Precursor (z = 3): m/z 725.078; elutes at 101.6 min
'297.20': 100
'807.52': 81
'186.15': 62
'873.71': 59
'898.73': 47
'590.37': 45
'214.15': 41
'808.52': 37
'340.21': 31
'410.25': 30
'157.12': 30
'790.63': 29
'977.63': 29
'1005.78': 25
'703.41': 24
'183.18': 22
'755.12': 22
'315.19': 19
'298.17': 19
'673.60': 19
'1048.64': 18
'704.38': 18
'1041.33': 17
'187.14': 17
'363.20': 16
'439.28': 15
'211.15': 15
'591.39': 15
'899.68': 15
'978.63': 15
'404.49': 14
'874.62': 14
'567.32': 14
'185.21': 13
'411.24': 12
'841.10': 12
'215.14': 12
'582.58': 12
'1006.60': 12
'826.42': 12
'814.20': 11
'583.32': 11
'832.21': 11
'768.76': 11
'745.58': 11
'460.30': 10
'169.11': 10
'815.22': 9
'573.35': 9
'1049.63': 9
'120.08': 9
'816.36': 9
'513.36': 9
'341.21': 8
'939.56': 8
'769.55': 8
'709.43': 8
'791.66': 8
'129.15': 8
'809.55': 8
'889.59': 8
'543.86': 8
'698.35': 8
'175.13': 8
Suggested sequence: NVTIPIEVQMAGIPHLTAIR
ID confidence: very strong, 99%
PTMs: none
Intensity explained: 49%
Bond coverage: 11 of 19
Precursor neutral mass: 2172.212 Da
Order not fixed by the main ion series: N1-V2, P5-I6, E7-Q9, G12-I13, P14-H15, T17-I19
Assigned peaks: 157.12 [y1-18], 175.13 [y1], 186.15 [a2], 214.15 [b2], 297.20 [b3-18], 315.19 [b3], 404.49 [y7^2+], 410.25 [b4-18], 460.30 [y4], 573.35 [y5], 590.37 [y11^2+], 768.76 [y14^2+], 807.52 [y7], 808.52 [y7 isotope], 873.71 [y16^2+], 977.63 [y9], 978.63 [y9 isotope], 1048.64 [y10], 1049.63 [y10 isotope]

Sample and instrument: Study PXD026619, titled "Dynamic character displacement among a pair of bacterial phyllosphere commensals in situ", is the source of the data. Organisms in this study: Rhizobium sp. Leaf68 and Sphingomonas sp. Leaf257. enzyme=trypsin. Acquisition: HCD on Orbitrap Fusion. MS2 resolution: low (0.5 m/z tolerance).